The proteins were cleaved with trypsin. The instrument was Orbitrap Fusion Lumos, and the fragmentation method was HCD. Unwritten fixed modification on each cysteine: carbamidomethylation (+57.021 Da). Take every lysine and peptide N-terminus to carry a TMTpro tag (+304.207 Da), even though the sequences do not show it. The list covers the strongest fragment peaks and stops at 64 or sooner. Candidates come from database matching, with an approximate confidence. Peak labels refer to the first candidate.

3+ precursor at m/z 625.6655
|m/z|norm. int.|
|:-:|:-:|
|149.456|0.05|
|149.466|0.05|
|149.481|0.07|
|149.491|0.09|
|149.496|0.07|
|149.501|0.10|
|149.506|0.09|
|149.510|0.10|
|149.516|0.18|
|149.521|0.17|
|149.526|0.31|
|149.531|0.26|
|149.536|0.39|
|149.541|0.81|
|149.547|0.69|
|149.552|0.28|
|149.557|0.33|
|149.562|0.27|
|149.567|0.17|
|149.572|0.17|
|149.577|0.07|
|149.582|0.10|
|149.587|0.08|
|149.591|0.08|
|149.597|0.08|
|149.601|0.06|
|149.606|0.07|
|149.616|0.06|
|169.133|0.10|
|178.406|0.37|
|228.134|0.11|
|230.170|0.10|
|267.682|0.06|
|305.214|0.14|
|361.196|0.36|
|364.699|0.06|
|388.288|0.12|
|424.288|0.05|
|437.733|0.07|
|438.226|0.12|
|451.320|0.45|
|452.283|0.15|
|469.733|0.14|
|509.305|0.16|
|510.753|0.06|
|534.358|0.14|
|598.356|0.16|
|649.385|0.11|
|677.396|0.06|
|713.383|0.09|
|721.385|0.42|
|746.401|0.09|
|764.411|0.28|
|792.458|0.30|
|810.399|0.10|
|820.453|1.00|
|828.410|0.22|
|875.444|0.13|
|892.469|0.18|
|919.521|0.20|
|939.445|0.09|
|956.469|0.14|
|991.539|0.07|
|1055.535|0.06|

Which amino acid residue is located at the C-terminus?
K (lysine).

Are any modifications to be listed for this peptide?
Yes, the peptide bears formylation on S8 and oxidation on M10.

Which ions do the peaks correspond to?
451.320 [y1 +K]; 598.356 [y2 +M(ox)]; 713.383 [y3 +D]; 828.410 [y4 +S(fo)]; 956.469 [y5 +Q]; 1055.535 [y6 +V]; 452.283 [b1 +F]; 509.305 [b2 +G]; 721.385 [b4 +DP]; 820.453 [b5 +V]; 919.521 [b6 +V]; 534.358 [y2-CH4SO]; 649.385 [y3-CH4SO]; 764.411 [y4-CH4SO]; 810.399 [y4-H2O]; 892.469 [y5-CH4SO]; 939.445 [y5-NH3]; 469.733 [y5-H2O 2+]; 991.539 [y6-CH4SO]; 424.288 [a1]; 792.458 [a5]; 305.214 [cleaved tag]

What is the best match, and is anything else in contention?
FGDPVVQS(fo)DM(ox)K
Confidence: 90%